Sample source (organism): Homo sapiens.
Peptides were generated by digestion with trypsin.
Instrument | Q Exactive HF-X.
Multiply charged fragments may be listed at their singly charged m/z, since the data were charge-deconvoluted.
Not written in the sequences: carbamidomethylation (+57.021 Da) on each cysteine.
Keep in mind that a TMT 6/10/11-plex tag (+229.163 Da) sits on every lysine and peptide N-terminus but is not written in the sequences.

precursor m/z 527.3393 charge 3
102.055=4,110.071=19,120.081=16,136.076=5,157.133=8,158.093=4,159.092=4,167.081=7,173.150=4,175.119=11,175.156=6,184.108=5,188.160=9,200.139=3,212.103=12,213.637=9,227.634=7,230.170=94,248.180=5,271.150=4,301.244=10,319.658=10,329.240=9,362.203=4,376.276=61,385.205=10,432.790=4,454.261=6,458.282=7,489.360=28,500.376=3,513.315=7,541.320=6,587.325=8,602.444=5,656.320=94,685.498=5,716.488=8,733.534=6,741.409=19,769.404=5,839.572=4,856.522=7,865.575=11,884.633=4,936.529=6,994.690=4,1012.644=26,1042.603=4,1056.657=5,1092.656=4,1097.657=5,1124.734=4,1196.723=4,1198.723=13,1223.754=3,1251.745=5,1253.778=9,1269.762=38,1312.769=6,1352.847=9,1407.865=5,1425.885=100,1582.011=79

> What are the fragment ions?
[(230.17, "whole tag"), (376.28, "y1"), (489.36, "y2"), (120.08, "immonium F"), (301.24, "a1"), (329.24, "b1"), (587.33, "b3"), (458.28, "b2"), (102.06, "immonium E")]

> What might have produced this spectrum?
{"VEEFKLK": "fairly confident"}

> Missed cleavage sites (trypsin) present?
1 in total, after K5.

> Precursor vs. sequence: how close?
+0.4 ppm, based on a calculated m/z of 527.3391.

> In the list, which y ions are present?
y1 and y2.